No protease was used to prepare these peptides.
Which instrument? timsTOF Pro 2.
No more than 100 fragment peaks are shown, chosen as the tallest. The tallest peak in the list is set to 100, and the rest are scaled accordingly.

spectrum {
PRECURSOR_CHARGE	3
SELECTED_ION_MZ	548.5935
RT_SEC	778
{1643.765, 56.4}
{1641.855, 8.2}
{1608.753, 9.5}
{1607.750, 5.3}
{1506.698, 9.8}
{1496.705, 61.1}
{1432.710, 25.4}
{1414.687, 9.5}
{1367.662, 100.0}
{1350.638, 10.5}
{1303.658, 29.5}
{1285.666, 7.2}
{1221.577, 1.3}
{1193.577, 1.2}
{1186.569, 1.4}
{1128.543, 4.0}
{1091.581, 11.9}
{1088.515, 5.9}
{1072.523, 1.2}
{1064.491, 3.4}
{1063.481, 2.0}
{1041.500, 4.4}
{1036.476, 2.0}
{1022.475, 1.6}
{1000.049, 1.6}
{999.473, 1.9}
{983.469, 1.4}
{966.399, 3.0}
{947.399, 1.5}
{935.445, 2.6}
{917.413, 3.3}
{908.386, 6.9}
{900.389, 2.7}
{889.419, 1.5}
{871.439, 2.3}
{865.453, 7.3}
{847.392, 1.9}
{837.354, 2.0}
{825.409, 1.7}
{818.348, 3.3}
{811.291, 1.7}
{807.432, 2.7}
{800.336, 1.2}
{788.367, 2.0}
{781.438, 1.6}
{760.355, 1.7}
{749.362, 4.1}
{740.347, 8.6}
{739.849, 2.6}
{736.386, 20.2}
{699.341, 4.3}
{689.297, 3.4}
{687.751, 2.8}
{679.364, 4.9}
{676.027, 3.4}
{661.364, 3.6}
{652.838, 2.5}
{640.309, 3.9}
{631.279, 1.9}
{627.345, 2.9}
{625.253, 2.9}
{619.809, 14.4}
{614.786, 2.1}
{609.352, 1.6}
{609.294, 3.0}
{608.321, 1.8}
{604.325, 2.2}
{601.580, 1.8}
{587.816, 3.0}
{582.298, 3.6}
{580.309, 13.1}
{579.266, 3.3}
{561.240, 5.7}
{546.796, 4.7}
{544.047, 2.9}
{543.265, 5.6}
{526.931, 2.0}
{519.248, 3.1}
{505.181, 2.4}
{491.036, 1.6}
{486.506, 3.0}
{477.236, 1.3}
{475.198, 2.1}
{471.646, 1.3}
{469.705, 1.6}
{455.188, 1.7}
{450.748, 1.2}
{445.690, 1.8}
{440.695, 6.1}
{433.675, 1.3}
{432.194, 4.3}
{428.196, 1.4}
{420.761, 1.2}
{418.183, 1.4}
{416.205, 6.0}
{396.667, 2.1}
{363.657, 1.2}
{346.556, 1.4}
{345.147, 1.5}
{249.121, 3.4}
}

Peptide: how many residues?
14 amino acid residues.

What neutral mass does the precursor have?
1642.759 Da, obtained as 3 × (m/z − 1.00728).

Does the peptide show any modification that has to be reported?
Yes. Modification(s): oxidation on M4.

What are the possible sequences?
FEEM(ox)RQAGVFQSAK [99%]

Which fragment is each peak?
y(5) at 580.309, y(6) at 679.364, y(7) at 736.386, y(8) at 807.432, y(10) at 1091.581, y(11)^2+ at 619.809, y(12) at 1367.662, y(13) at 1496.705, b(6) at 837.354, b(7) at 908.386, b(9) at 1064.491, b(13)^2+ at 749.362, y(4)-NH3 at 416.205, y(6)-H2O at 661.364, y(11)-NH3 at 1221.577, y(11)-CH4SO^2+ at 587.816, y(12)-CH4SO at 1303.658, y(12)-NH3 at 1350.638, y(13)-CH4SO at 1432.710, y(13)-H2O^2+ at 739.849, b(7)-H2O^2+ at 445.690, b(8)-H2O at 947.399, b(10)-H2O at 1193.577, b(13)-H2O^2+ at 740.347, a(2) at 249.121, a(9) at 1036.476, precursor at 1643.765, M(ox)RQ internal at 432.194, EM(ox)RQ internal at 561.240

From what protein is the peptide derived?
Cytochrome c oxidase subunit 6C-2 (Cox6c2, P11951), residues 63 to 76.